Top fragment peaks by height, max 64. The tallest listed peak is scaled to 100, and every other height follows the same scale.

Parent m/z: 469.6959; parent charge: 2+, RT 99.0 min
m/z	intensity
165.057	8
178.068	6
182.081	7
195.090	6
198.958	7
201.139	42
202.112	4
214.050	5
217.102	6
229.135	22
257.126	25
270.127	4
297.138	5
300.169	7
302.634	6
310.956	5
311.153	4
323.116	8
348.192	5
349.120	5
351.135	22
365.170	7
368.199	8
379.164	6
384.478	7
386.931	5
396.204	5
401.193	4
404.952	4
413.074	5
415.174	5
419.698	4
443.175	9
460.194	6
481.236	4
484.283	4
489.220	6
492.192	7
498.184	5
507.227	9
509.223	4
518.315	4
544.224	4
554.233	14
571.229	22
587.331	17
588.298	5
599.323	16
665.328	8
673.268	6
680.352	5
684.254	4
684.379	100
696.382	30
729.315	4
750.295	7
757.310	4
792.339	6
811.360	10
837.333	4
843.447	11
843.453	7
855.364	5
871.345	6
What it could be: {"TM[Oxidation]GHQWY": "toss-up"}
What each peak is:
165.057	8	n/a
178.068	6	n/a
182.081	7	y1
195.090	6	n/a
198.958	7	n/a
201.139	42	n/a
202.112	4	n/a
214.050	5	n/a
217.102	6	n/a
229.135	22	n/a
257.126	25	n/a
270.127	4	n/a
297.138	5	n/a
300.169	7	n/a
302.634	6	n/a
310.956	5	n/a
311.153	4	n/a
323.116	8	n/a
348.192	5	n/a
349.120	5	n/a
351.135	22	n/a
365.170	7	n/a
368.199	8	n/a
379.164	6	b6++
384.478	7	n/a
386.931	5	n/a
396.204	5	n/a
401.193	4	n/a
404.952	4	n/a
413.074	5	n/a
415.174	5	a4
419.698	4	n/a
443.175	9	b4
460.194	6	n/a
481.236	4	n/a
484.283	4	n/a
489.220	6	n/a
492.192	7	n/a
498.184	5	n/a
507.227	9	n/a
509.223	4	n/a
518.315	4	n/a
544.224	4	n/a
554.233	14	n/a
571.229	22	b5
587.331	17	n/a
588.298	5	n/a
599.323	16	n/a
665.328	8	n/a
673.268	6	y5-NH3
680.352	5	n/a
684.254	4	n/a
684.379	100	n/a
696.382	30	n/a
729.315	4	a6
750.295	7	n/a
757.310	4	b6
792.339	6	n/a
811.360	10	n/a
837.333	4	y6
843.447	11	n/a
843.453	7	n/a
855.364	5	n/a
871.345	6	n/a

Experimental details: organism=Mus musculus. The study characterizes the matrisome of mouse liver and kidney extracellular matrix scaffolds produced by a perfusion-based whole organ decellularization protocol. Decellularized liver scaffolds (ten, with technical replicates for five) and decellularized kidney pairs (three) were analysed by label-free shotgun proteomics to compare tissue-specific matrisome composition. Decellularized scaffolds extracted with 4% CHAPS tris buffer plus protease inhibitors, urea, FASP on-filter trypsin digestion, ZipTip C18 desalting; nanoLC (2–44% acetonitrile, 90 min) on Impact II ESI-QTOF; label-free quantification. Protease used: trypsin. The instrument was impact II.